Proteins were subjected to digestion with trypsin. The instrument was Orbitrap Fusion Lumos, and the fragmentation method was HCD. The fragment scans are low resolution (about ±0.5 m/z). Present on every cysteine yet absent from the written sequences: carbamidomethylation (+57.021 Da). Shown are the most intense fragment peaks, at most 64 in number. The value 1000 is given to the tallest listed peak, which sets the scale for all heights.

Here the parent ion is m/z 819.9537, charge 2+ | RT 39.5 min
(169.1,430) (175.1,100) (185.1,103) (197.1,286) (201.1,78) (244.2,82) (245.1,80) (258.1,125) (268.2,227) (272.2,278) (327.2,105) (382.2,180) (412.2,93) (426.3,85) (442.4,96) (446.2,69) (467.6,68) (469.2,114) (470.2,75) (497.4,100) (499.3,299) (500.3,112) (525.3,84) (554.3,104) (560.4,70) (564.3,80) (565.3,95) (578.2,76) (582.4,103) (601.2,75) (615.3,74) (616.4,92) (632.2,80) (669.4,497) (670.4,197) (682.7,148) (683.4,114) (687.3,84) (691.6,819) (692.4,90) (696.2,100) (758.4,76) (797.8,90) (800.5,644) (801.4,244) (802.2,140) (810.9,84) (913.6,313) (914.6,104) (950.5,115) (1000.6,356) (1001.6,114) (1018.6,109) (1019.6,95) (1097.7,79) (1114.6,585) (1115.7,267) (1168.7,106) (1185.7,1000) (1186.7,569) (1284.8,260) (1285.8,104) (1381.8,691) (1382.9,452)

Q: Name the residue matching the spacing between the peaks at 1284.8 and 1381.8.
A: With a residue mass of 97.1, proline (P) matches the gap of 97.0.

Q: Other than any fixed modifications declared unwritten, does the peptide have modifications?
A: No reportable modification.

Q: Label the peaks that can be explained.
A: y1 +R (175.1); y2 +P (272.2); y4 +GI (442.4); y5 +G (499.3); y7 +GL (669.4); y8 +M (800.5); y9 +L (913.6); y10 +S (1000.6); y11 +N (1114.6); y12 +A (1185.7); y13 +V (1284.8); y14 +P (1381.8); y14 2+ (691.6); b3 +SGI (258.1); b6 +PVA (525.3); y11-NH3 (1097.7); y12-NH3 (1168.7); a4 (327.2); a5 (426.3); a6 (497.4); prec-H2O 2+ (810.9); y5 iso1 (500.3); y7 iso1 (670.4); y8 iso1 (801.4); y9 iso1 (914.6); y10 iso1 (1001.6); y11 iso1 (1115.7); y12 iso1 (1186.7); y13 iso1 (1285.8); y14 iso1 (1382.9)

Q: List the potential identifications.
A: SGIPVANSLMGLGGIPR 0.99

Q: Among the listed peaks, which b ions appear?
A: b3 and b6.